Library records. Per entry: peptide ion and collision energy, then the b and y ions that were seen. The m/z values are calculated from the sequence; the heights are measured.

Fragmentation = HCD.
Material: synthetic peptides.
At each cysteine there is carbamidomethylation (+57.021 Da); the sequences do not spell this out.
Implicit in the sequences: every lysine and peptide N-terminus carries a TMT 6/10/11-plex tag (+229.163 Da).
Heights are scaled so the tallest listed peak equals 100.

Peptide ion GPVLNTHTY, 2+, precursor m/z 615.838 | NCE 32
x 182.081, RelativeIntensity 4, ion y1; x 283.129, RelativeIntensity 11, ion y2; x 287.192, RelativeIntensity 7, ion b1; x 384.244, RelativeIntensity 2, ion b2; x 420.188, RelativeIntensity 14, ion y3;
x 474.777, RelativeIntensity 36, ion b7++; x 483.313, RelativeIntensity 30, ion b3; x 521.235, RelativeIntensity 3, ion y4; x 525.301, RelativeIntensity 66, ion b8++; x 596.397, RelativeIntensity 40, ion b4;
x 635.278, RelativeIntensity 2, ion y5; x 710.440, RelativeIntensity 69, ion b5; x 748.362, RelativeIntensity 1, ion y6; x 811.488, RelativeIntensity 100, ion b6; x 944.484, RelativeIntensity 1, ion y8;
x 948.546, RelativeIntensity 6, ion b7

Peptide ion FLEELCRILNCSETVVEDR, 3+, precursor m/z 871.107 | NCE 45
x 175.119, RelativeIntensity 100, ion y1; x 290.146, RelativeIntensity 41, ion y2; x 377.239, RelativeIntensity 27, ion b1; x 419.188, RelativeIntensity 7, ion y3; x 490.323, RelativeIntensity 14, ion b2;
x 518.257, RelativeIntensity 6, ion y4; x 589.315, RelativeIntensity 8, ion b7++; x 617.325, RelativeIntensity 5, ion y5; x 619.365, RelativeIntensity 31, ion b3; x 702.400, RelativeIntensity 3, ion b9++;
x 718.373, RelativeIntensity 11, ion y6; x 748.408, RelativeIntensity 50, ion b4; x 759.421, RelativeIntensity 10, ion b10++; x 847.416, RelativeIntensity 4, ion y7; x 861.492, RelativeIntensity 19, ion b5;
x 882.952, RelativeIntensity 3, ion b12++; x 934.448, RelativeIntensity 10, ion y8; x 947.474, RelativeIntensity 6, ion b13++; x 1021.523, RelativeIntensity 6, ion b6; x 1094.478, RelativeIntensity 6, ion y9;
x 1161.587, RelativeIntensity 7, ion b17++; x 1208.521, RelativeIntensity 9, ion y10; x 1321.605, RelativeIntensity 6, ion y11

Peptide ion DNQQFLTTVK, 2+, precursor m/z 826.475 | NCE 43
x 345.197, RelativeIntensity 77, ion b1; x 376.276, RelativeIntensity 100, ion y1; x 459.240, RelativeIntensity 48, ion b2; x 475.344, RelativeIntensity 32, ion y2; x 576.392, RelativeIntensity 34, ion y3;
x 587.299, RelativeIntensity 64, ion b3; x 677.440, RelativeIntensity 36, ion y4; x 715.357, RelativeIntensity 91, ion b4; x 790.524, RelativeIntensity 20, ion y5; x 862.426, RelativeIntensity 56, ion b5;
x 937.592, RelativeIntensity 13, ion y6; x 975.510, RelativeIntensity 23, ion b6; x 1065.651, RelativeIntensity 4, ion y7; x 1076.557, RelativeIntensity 11, ion b7; x 1177.605, RelativeIntensity 5, ion b8;
x 1193.709, RelativeIntensity 2, ion y8; x 1307.752, RelativeIntensity 1, ion y9

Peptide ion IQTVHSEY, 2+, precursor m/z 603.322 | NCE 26
x 182.081, RelativeIntensity 6, ion y1; x 311.124, RelativeIntensity 1, ion y2; x 343.254, RelativeIntensity 4, ion b1; x 398.156, RelativeIntensity 6, ion y3; x 404.748, RelativeIntensity 72, ion b5++;
x 448.264, RelativeIntensity 65, ion b6++; x 471.313, RelativeIntensity 4, ion b2; x 512.785, RelativeIntensity 100, ion b7++; x 535.215, RelativeIntensity 28, ion y4; x 572.361, RelativeIntensity 24, ion b3;
x 634.283, RelativeIntensity 2, ion y5; x 671.429, RelativeIntensity 100, ion b4; x 735.331, RelativeIntensity 1, ion y6; x 808.488, RelativeIntensity 31, ion b5; x 863.389, RelativeIntensity 1, ion y7;
x 895.520, RelativeIntensity 5, ion b6

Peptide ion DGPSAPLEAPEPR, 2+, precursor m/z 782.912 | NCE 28
x 175.119, RelativeIntensity 5, ion y1; x 272.172, RelativeIntensity 100, ion y2; x 345.197, RelativeIntensity 36, ion b1; x 402.219, RelativeIntensity 13, ion b2; x 498.267, RelativeIntensity 9, ion y4;
x 499.271, RelativeIntensity 3, ion b3; x 569.304, RelativeIntensity 53, ion y5; x 586.303, RelativeIntensity 7, ion b4; x 657.341, RelativeIntensity 28, ion b5; x 698.347, RelativeIntensity 2, ion y6;
x 811.431, RelativeIntensity 1, ion y7; x 867.477, RelativeIntensity 5, ion b7; x 908.484, RelativeIntensity 14, ion y8; x 979.521, RelativeIntensity 3, ion y9; x 996.520, RelativeIntensity 30, ion b8;
x 1066.553, RelativeIntensity 2, ion y10; x 1067.557, RelativeIntensity 15, ion b9; x 1163.605, RelativeIntensity 5, ion y11; x 1164.610, RelativeIntensity 2, ion b10; x 1220.627, RelativeIntensity 19, ion y12;
x 1293.652, RelativeIntensity 28, ion b11

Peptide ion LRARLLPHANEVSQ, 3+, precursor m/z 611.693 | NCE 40
x 147.076, RelativeIntensity 100, ion y1; x 234.108, RelativeIntensity 52, ion y2; x 250.181, RelativeIntensity 4, ion b2++; x 363.750, RelativeIntensity 7, ion b4++; x 476.835, RelativeIntensity 13, ion b6++;
x 525.361, RelativeIntensity 11, ion b7++; x 593.890, RelativeIntensity 37, ion b8++; x 629.409, RelativeIntensity 17, ion b9++; x 686.430, RelativeIntensity 42, ion b10++; x 750.952, RelativeIntensity 61, ion b11++

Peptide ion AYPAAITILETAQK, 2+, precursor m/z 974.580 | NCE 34
x 301.207, RelativeIntensity 67, ion b1; x 376.276, RelativeIntensity 48, ion y1; x 464.271, RelativeIntensity 100, ion b2; x 504.334, RelativeIntensity 20, ion y2; x 575.371, RelativeIntensity 19, ion y3;
x 632.361, RelativeIntensity 10, ion b4; x 676.419, RelativeIntensity 16, ion y4; x 703.398, RelativeIntensity 33, ion b5; x 805.462, RelativeIntensity 22, ion y5; x 816.482, RelativeIntensity 18, ion b6;
x 917.529, RelativeIntensity 17, ion b7; x 918.546, RelativeIntensity 42, ion y6; x 1030.613, RelativeIntensity 7, ion b8; x 1031.630, RelativeIntensity 18, ion y7; x 1132.677, RelativeIntensity 32, ion y8;
x 1245.762, RelativeIntensity 8, ion y9; x 1272.740, RelativeIntensity 8, ion b10; x 1316.799, RelativeIntensity 8, ion y10; x 1484.889, RelativeIntensity 55, ion y12